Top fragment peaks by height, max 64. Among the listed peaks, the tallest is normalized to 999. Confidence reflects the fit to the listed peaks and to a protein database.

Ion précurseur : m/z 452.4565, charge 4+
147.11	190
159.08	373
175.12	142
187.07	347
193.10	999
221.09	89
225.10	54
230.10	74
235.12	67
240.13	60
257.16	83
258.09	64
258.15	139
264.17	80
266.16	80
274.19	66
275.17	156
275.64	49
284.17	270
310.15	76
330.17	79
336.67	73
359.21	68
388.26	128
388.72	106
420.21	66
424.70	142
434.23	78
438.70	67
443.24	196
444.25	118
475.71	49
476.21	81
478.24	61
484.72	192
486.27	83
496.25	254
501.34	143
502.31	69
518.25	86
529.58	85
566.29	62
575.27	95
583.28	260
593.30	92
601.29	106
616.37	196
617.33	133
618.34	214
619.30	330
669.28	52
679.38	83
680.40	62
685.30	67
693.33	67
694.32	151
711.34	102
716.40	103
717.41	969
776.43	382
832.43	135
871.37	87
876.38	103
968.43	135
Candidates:
1) GYPPHWTPC(+57.02)QSPDHK 99%
Modifications: carbamidomethylation on C9
Formula: C81H111N23O23S
Calculated mass: 1805.7944 Da
Cleavages seen: 8 of 14
Neutral mass: 1805.797 Da
Stretches of unproven order: G1-Y2, P3-T7, P12-D13
Matched peaks:
- 147.11: y1
- 193.10: a2
- 221.09: b2
- 266.16: y2-H2O
- 284.17: y2
- 475.71: y8-H2O²⁺
- 476.21: y8-NH3²⁺
- 478.24: y4-H2O
- 484.72: y8²⁺
- 496.25: y4
- 518.25: internal-PPHW
- 529.58: y13³⁺
- 583.28: y5
- 619.30: internal-PPHWT
- 693.33: y6-H2O
- 694.32: y6-NH3
- 711.34: y6
- 871.37: y7
- 968.43: y8

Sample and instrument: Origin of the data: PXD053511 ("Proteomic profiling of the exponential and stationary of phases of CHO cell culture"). Sample source (organism): Cricetulus griseus. Recorded for this sample: strain: CHO-K1GS (non-antibody producing); material: cell pellet; medium: CD FortiCHO with 4 mM L-glutamine; treatment: cycloheximide before harvest; dose: 100 µg/ml for 5 min; time: 96 h (exponential phase). Enzyme used for proteolysis: trypsin. The instrument was Orbitrap Eclipse, and the fragmentation method was HCD.